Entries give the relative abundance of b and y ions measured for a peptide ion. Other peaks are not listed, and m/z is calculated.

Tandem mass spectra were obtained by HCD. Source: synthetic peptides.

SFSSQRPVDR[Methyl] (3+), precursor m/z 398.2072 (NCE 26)
189.135 70 y1
235.108 60 b2
328.696 10 y5(2+)
392.725 30 y6(2+)
436.241 90 y7(2+)
479.757 999 y8(2+)
500.283 50 y4
553.291 80 y9(2+)

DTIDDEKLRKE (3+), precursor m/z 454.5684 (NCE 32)
148.060 20 y1
217.082 160 b2
276.155 40 y2
337.221 60 y5(2+)
401.743 220 y6(2+)
432.257 90 y3
445.193 10 b4
459.256 300 y7(2+)
516.770 999 y8(2+)
545.341 230 y4
573.312 879 y9(2+)
623.836 80 y10(2+)
673.436 140 y5
802.478 80 y6
917.505 90 y7
1032.532 100 y8

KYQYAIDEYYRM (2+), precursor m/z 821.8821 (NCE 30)
150.058 59 y1
292.166 411 b2
306.159 118 y2
420.224 353 b3
469.223 118 y3
583.287 176 b4
632.286 235 y4
654.325 235 b5
747.357 176 b11(2+)
761.329 646 y5
767.409 118 b6
876.356 646 y6
882.436 118 b7
989.440 646 y7
1060.477 940 y8
1223.540 999 y9
1351.599 470 y10
1514.662 294 y11

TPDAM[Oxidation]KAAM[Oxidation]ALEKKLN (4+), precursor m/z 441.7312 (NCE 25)
133.061 30 y1
199.108 30 b2
246.145 10 y2
314.135 10 b3
368.874 10 y10(3+)
374.240 10 y3
460.584 20 y12(3+)
475.210 10 b9(2+)
481.771 20 y8(2+)
484.263 80 y13(3+)
502.335 20 y4
510.728 40 b10(2+)
517.289 90 y9(2+)
522.606 280 y14(3+)
544.621 10 b15(3+)
552.808 70 y10(2+)
554.957 999 y15(3+)
616.855 30 y11(2+)
631.377 40 y5
725.891 20 y13(2+)
783.405 20 y14(2+)